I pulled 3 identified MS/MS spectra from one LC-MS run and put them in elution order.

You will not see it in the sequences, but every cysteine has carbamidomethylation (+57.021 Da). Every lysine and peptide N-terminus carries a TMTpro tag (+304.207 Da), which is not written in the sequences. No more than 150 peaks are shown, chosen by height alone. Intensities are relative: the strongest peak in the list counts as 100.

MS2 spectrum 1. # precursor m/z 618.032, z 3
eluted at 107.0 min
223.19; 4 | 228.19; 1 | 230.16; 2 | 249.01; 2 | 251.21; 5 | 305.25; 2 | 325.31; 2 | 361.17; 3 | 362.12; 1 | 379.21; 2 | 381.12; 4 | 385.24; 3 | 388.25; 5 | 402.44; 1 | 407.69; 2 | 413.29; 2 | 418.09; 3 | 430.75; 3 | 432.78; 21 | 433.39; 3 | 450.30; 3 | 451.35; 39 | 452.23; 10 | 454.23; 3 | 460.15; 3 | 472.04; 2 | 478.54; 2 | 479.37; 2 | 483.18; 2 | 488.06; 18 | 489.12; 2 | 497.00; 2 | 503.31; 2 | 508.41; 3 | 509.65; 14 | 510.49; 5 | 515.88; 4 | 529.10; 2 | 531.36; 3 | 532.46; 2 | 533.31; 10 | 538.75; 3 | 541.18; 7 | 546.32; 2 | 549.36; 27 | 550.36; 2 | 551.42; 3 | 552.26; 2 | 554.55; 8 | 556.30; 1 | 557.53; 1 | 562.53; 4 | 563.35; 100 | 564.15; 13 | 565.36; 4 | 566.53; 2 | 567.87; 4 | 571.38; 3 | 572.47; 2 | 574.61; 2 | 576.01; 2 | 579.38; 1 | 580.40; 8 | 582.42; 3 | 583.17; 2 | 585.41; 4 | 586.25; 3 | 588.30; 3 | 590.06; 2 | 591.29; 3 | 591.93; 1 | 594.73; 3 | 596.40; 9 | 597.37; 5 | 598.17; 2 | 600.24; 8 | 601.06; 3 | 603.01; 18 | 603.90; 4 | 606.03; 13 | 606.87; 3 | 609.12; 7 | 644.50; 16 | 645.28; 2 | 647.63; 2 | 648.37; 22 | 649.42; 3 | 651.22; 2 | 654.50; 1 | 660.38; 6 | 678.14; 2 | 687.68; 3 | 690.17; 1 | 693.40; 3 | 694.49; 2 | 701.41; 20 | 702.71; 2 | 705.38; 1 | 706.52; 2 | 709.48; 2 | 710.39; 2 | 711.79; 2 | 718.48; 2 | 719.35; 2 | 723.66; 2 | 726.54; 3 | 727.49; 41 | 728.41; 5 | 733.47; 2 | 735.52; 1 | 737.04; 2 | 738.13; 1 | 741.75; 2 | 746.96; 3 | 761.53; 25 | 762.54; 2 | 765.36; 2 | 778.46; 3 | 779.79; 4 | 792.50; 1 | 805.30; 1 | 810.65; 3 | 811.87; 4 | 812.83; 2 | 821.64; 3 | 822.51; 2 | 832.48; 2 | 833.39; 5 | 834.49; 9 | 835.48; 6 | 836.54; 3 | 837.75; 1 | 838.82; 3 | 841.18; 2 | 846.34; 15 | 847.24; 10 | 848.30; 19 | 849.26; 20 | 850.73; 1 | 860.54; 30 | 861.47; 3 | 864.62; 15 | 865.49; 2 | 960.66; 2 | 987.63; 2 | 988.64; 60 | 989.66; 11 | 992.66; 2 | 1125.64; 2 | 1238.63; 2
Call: LDDIVQHIYK
Est. probability: 0.99
Chemical formula: C73[13C]14H140N16[15N]4O23 | Bond coverage: 7 of 9 | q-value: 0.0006 | Order taken from the database: L1-D2, I8-Y9
Peak labels: 563.35 [b7²⁺] | 988.64 [b6] | 727.49 [y3] | 451.35 [y1] | 860.54 [b5] | 761.53 [b4] | 648.37 [b3] | 432.78 [y4²⁺] | 701.41 [b9²⁺] | 603.01 [y7²⁺] | 864.62 [y4] | 989.66 [b6+i] | 533.31 [b2] | 452.23 [y1+i] | 596.40 [y2-H2O] | 554.55 [b7-H2O²⁺] | 660.38 [y8²⁺] | 728.41 [y3+i] | 649.42 [b3+i] | 861.47 [b5+i] | 430.75 [b5²⁺] | 1125.64 [b7] | 546.32 [y6²⁺] | 497.00 [y5²⁺] | 865.49 [y4+i] | 762.54 [b4+i]

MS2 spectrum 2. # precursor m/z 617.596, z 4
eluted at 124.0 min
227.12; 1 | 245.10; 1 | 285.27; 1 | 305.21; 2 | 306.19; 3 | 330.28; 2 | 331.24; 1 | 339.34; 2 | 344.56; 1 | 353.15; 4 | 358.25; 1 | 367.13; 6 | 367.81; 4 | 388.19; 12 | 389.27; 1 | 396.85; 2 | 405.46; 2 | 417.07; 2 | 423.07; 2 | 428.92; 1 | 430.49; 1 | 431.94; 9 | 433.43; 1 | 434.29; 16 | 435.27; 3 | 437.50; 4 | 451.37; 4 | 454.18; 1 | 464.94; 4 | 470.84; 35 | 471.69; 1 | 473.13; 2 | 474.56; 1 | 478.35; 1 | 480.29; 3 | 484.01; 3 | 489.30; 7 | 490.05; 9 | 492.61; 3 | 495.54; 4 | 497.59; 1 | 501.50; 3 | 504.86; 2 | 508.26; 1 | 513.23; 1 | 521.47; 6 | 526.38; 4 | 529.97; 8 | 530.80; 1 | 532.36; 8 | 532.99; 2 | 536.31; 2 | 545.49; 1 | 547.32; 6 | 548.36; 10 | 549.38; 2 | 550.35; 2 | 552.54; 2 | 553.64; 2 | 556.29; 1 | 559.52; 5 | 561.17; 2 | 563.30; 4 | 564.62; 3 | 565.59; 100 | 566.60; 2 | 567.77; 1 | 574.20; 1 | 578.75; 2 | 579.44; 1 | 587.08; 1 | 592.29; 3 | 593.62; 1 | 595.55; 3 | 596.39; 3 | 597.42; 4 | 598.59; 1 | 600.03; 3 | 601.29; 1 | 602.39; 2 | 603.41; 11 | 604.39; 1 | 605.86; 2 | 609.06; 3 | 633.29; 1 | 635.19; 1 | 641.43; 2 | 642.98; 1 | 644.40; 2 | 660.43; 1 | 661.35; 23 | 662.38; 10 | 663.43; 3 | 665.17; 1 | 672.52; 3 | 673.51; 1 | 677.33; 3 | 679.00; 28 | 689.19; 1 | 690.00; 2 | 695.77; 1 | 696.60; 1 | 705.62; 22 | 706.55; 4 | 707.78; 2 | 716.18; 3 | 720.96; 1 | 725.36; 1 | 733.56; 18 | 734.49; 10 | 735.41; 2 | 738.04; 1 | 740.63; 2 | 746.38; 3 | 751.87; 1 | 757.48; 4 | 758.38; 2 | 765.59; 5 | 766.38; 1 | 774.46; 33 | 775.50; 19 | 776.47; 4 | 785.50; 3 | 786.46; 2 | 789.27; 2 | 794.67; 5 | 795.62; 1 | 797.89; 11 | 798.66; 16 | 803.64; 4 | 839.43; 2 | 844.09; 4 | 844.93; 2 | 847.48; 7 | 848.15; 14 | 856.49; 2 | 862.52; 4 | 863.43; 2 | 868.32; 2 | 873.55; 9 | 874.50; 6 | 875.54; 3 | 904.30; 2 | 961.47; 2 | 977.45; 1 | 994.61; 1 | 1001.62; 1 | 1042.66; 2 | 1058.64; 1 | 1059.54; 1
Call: EWLEDKGQVLNIQMR
Est. probability: 0.99
Chemical formula: C97[13C]14H181N25[15N]4O31S | Bond coverage: 9 of 14 | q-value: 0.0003 | Order taken from the database: W2-L3, D5-K6, G7-Q8, I12-Q13, M14-R15
Peak labels: 774.46 [y6] | 679.00 [y14³⁺] | 661.35 [y5] | 705.62 [b6²⁺] | 775.50 [y6+i] | 733.56 [b3] | 434.29 [y3 or b1] | 797.89 [b8²⁺] | 734.49 [b3+i] | 662.38 [y5+i] | 431.94 [b4²⁺] | 873.55 [y7] | 847.48 [b9²⁺] | 547.32 [y4] | 874.50 [y7+i] | 862.52 [b4] | 306.19 [y2] | 863.43 [b4+i]

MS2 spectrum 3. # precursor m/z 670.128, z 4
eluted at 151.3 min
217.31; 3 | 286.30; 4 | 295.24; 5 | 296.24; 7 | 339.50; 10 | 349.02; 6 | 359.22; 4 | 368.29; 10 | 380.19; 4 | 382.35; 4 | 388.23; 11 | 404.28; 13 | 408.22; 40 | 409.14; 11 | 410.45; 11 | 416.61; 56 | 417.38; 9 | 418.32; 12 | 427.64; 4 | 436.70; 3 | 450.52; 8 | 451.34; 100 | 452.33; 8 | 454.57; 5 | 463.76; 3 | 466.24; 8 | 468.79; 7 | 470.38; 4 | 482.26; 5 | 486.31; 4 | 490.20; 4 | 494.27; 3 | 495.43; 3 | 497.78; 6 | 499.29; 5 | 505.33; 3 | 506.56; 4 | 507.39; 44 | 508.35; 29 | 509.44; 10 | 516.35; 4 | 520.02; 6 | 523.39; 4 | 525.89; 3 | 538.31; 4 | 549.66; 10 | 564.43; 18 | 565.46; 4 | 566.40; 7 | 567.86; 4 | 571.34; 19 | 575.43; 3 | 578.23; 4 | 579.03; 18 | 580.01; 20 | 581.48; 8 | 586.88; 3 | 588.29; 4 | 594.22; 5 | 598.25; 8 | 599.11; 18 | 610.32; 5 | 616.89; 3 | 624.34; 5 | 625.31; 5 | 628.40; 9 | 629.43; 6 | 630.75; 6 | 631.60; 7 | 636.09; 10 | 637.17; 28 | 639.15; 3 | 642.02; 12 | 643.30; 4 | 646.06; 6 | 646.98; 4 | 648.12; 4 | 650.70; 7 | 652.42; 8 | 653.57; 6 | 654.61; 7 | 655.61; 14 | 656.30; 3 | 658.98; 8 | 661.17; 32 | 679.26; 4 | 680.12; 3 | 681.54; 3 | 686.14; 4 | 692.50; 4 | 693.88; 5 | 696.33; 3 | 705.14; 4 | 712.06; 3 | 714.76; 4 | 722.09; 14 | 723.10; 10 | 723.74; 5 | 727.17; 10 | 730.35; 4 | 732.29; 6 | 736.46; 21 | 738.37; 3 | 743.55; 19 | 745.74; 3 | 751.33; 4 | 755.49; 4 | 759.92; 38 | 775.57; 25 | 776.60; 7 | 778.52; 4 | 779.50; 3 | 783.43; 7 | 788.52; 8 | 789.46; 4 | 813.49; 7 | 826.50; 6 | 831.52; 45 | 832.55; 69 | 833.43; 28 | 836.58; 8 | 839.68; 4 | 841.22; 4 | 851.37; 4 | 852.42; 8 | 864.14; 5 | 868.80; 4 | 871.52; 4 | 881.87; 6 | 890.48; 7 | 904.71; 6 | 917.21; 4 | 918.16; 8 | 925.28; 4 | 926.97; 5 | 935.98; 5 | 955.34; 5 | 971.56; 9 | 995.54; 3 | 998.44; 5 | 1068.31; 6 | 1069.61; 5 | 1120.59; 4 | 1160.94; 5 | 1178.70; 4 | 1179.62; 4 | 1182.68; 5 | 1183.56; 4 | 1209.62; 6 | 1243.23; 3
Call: IPIFPVSTPSSEDPVAGDIK
Est. probability: 0.99
Chemical formula: C110[13C]14H199N23[15N]4O37 | Bond coverage: 8 of 19 | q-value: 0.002 | Order taken from the database: P2-I3, P5-T8, P9-V15, G17-D18
Peak labels: 451.34 [y1] | 759.92 [y12²⁺] | 775.57 [b4] | 736.46 [y4] | 564.43 [y2] | 404.28 [y5²⁺] | 418.32 [b1] | 388.23 [b4²⁺] | 971.56 [b6 or b16²⁺] | 628.40 [b3] | 452.33 [y1+i] | 776.60 [b4+i] | 565.46 [y2+i]

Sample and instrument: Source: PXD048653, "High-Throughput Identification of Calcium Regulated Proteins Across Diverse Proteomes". The sample material stems from Homo sapiens. HEK293T lysate mixed with EGTA, CaCl2, MgCl2 or both, heated 42-62 °C, soluble fraction collected; reduced, alkylated, SP3 cleanup, LysC/trypsin digestion, TMTpro labelling, fractionation; Orbitrap Eclipse LC-MS/MS. Conditions of this sample: strain: HEK293T; material: cell lysate, soluble fraction after heating; treatment: thermal gradient 42-62 °C (PISA); fraction: 2. The digesting enzyme was trypsin. Instrument used: Orbitrap Eclipse. Fragmentation used: CID. Fragment m/z values are accurate only to about 0.5.